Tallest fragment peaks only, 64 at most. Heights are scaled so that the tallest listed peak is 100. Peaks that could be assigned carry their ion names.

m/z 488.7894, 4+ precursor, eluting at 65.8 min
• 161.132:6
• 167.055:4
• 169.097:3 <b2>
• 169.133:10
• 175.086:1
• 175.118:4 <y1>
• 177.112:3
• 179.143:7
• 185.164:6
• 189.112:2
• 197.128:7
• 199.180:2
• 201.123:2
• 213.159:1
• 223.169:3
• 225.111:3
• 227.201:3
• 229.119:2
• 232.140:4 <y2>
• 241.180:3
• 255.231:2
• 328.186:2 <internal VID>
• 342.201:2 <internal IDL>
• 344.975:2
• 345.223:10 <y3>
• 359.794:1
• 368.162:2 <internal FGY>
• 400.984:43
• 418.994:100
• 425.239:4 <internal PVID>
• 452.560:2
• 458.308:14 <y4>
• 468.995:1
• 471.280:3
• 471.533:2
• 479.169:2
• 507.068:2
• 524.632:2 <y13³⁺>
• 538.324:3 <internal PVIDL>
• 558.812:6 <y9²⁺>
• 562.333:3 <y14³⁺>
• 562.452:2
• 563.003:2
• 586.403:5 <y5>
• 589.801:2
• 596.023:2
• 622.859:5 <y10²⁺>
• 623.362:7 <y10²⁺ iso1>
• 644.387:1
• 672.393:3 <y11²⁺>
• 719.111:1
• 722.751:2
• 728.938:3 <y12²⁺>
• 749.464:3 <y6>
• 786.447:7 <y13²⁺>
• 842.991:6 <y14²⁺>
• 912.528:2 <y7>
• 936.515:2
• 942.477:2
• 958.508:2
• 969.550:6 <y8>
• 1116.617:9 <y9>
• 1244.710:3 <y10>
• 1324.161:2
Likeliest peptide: APVIDLVKFGYYKLLGR (very high, 99%)
Modifications: none
Elemental formula: C95H150N22O22
Theoretical neutral mass: 1951.1295 Da
Share of listed intensity explained: 32%
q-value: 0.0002
Protein match: Large ribosomal subunit protein uL15 (RpL27A, P41092)
Residues: 99-115
Order not fixed by the main ion series: A1-P2

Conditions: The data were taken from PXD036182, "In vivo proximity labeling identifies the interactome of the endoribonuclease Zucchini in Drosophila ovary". The biological source of the sample is Drosophila melanogaster. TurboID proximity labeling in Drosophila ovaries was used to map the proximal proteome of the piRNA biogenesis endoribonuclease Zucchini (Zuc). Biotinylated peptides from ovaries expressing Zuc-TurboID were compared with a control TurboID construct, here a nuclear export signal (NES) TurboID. Recorded for this sample: material: ovary; extract: streptavidin-enriched biotinylated peptides. Digestion: trypsin. Recorded with HCD fragmentation (instrument: Orbitrap Eclipse).